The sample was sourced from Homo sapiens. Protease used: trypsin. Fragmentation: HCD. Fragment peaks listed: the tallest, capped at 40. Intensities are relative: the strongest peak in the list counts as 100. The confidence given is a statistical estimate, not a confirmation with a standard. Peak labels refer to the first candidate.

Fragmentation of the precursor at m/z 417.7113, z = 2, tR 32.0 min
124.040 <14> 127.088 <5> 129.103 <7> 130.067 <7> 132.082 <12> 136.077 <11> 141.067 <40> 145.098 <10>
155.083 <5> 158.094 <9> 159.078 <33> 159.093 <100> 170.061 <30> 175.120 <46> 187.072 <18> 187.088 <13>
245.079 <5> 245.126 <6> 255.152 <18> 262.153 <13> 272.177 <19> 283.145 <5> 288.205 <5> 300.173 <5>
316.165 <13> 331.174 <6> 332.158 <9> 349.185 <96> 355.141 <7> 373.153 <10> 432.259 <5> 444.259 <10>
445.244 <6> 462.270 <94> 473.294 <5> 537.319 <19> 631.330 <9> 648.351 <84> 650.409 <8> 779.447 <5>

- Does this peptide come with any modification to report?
  Yes, list deamidation on Q2.

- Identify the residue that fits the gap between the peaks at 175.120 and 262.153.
  Peak-to-peak difference 87.033; matches serine (S), residue mass 87.032.

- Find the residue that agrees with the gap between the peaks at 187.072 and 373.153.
  The separation is 186.081, consistent with tryptophan (W) at residue mass 186.079.

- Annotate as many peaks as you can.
  y1+ +R	175.120
y2+ +S	262.153
y3+ +S	349.185
y4+ +L	462.270
y5+ +W	648.351
b2+ +GQ[+0.9840]	187.072
b3+ +W	373.153
y1-NH3+	158.094
y2-NH3+	245.126
y3-H2O+	331.174
y3-NH3+	332.158
y4-H2O+	444.259
y4-NH3+	445.244
y5-NH3+	631.330
y5-NH3++	316.165
b3-H2O+	355.141
a2+	159.078
internal WL-CO	272.177
internal WL	300.173
W immonium	159.093

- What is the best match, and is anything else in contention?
  GQ[+0.9840]WLSSR
ID confidence: 0.99
Not ruled out: -

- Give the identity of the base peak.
  You are looking at W immonium at m/z 159.093, which corresponds to the immonium ion of tryptophan.

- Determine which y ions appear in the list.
  y1, y2, y3, y4 and y5.